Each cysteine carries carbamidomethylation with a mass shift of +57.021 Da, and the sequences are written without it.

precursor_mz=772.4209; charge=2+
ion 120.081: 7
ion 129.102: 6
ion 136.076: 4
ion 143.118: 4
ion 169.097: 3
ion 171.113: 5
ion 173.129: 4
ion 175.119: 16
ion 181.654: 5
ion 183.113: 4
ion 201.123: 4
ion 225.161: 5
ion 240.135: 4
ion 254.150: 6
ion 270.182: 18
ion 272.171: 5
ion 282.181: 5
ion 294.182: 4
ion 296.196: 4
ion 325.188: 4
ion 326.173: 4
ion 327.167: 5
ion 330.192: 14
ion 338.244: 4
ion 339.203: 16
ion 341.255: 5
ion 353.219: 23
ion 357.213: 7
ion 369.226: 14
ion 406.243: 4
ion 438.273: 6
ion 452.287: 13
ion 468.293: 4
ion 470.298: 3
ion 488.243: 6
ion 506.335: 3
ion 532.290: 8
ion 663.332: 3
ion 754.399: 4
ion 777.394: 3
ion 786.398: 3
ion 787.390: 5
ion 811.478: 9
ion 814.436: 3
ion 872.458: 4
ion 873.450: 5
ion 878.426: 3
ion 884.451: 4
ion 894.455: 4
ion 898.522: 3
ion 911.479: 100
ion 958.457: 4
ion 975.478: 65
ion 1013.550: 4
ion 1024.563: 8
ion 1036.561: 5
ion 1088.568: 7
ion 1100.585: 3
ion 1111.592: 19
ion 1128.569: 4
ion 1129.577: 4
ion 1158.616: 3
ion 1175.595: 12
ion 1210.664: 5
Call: LGVVSIPTNMPM[Oxidation]IR
Estimated probability: 95%
Alternatives: LGVVSIPTNM[Oxidation]PMIR, 5%
Same sequence; the site is what is uncertain.
Molecular formula: C67H118N18O19S2 | Monoisotopic mass: 1542.8262 Da | Precursor mass error: +0.7 ppm | Share of listed intensity explained: 53% | Bonds covered: 9 of 13 | Protein match: Protein translocase subunit SecA 1 (secA1, P9WGP5) | Protein's organism: Mycobacterium tuberculosis | Neutral mass: 1542.827 Da | Residues the ladder does not order: L1-G2, T8-N9, P11-I13
Ions assigned (first sequence):
ion 120.081: 7 [unassigned]
ion 129.102: 6 [unassigned]
ion 136.076: 4 [unassigned]
ion 143.118: 4 [a2]
ion 169.097: 3 [unassigned]
ion 171.113: 5 [b2]
ion 173.129: 4 [unassigned]
ion 175.119: 16 [y1]
ion 181.654: 5 [unassigned]
ion 183.113: 4 [unassigned]
ion 201.123: 4 [unassigned]
ion 225.161: 5 [unassigned]
ion 240.135: 4 [unassigned]
ion 254.150: 6 [unassigned]
ion 270.182: 18 [b3]
ion 272.171: 5 [unassigned]
ion 282.181: 5 [unassigned]
ion 294.182: 4 [unassigned]
ion 296.196: 4 [unassigned]
ion 325.188: 4 [unassigned]
ion 326.173: 4 [unassigned]
ion 327.167: 5 [unassigned]
ion 330.192: 14 [unassigned]
ion 338.244: 4 [unassigned]
ion 339.203: 16 [unassigned]
ion 341.255: 5 [unassigned]
ion 353.219: 23 [unassigned]
ion 357.213: 7 [unassigned]
ion 369.226: 14 [unassigned]
ion 406.243: 4 [unassigned]
ion 438.273: 6 [b5-H2O]
ion 452.287: 13 [unassigned]
ion 468.293: 4 [y4-CH4SO]
ion 470.298: 3 [unassigned]
ion 488.243: 6 [y8++]
ion 506.335: 3 [unassigned]
ion 532.290: 8 [y4]
ion 663.332: 3 [y5]
ion 754.399: 4 [unassigned]
ion 777.394: 3 [unassigned]
ion 786.398: 3 [unassigned]
ion 787.390: 5 [unassigned]
ion 811.478: 9 [unassigned]
ion 814.436: 3 [unassigned]
ion 872.458: 4 [unassigned]
ion 873.450: 5 [unassigned]
ion 878.426: 3 [y7]
ion 884.451: 4 [unassigned]
ion 894.455: 4 [unassigned]
ion 898.522: 3 [unassigned]
ion 911.479: 100 [y8-CH4SO]
ion 958.457: 4 [y8-NH3]
ion 975.478: 65 [y8]
ion 1013.550: 4 [unassigned]
ion 1024.563: 8 [y9-CH4SO]
ion 1036.561: 5 [unassigned]
ion 1088.568: 7 [y9]
ion 1100.585: 3 [unassigned]
ion 1111.592: 19 [y10-CH4SO]
ion 1128.569: 4 [unassigned]
ion 1129.577: 4 [unassigned]
ion 1158.616: 3 [unassigned]
ion 1175.595: 12 [y10]
ion 1210.664: 5 [y11-CH4SO]

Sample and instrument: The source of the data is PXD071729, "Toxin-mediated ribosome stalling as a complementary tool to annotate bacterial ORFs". Species of origin: Mycobacterium tuberculosis H37Rv. Enzyme: trypsin. Instrument = Orbitrap Eclipse.